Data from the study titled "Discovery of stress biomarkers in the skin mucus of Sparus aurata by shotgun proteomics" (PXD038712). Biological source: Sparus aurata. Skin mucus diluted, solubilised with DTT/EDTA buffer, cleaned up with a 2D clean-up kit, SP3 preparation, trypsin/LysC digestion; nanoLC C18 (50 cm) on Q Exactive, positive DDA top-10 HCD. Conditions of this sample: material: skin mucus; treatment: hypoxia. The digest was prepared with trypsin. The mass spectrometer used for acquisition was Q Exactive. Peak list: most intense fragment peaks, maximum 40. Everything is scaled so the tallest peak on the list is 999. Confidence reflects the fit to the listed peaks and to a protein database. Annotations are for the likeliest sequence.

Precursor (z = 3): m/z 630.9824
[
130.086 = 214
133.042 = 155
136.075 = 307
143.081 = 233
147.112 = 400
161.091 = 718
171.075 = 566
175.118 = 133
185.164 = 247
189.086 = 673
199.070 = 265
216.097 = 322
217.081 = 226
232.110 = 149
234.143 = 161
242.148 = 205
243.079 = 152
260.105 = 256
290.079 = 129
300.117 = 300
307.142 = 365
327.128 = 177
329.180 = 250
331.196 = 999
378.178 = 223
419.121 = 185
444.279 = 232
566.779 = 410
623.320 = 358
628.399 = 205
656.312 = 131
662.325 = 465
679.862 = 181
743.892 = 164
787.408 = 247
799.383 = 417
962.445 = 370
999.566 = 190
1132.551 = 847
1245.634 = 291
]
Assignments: 130.086 y1-NH3; 133.042 Imm-C(cam); 136.075 Imm-Y; 147.112 y1; 161.091 a2; 171.075 b2-H2O; 189.086 b2; 199.070 int(SE-H2O); 216.097 int(SGA); 217.081 int(SE); 242.148 int(GAL); 300.117 b3-H2O; 307.142 y2; 329.180 int(SGAL); 378.178 y3; 566.779 y10^2+; 623.320 y11^2+; 662.325 y6; 679.862 y12^2+; 743.892 y14^2+; 787.408 y15^2+; 799.383 y7; 962.445 y8; 1132.551 y10; 1245.634 y11
Ranking:
  TSESGALIGLYHGQVAC[Carbamidomethyl]K [99%]
Error: -2.7 ppm
Bonds covered: 12 of 17
Protein match: Trifunctional enzyme subunit alpha, mitochondrial (HADHA, A0A671Z208)
Taxon: Sparus aurata
Order not fixed by the main ion series: T1-S2, G5-A6, G9-L10, G13-V15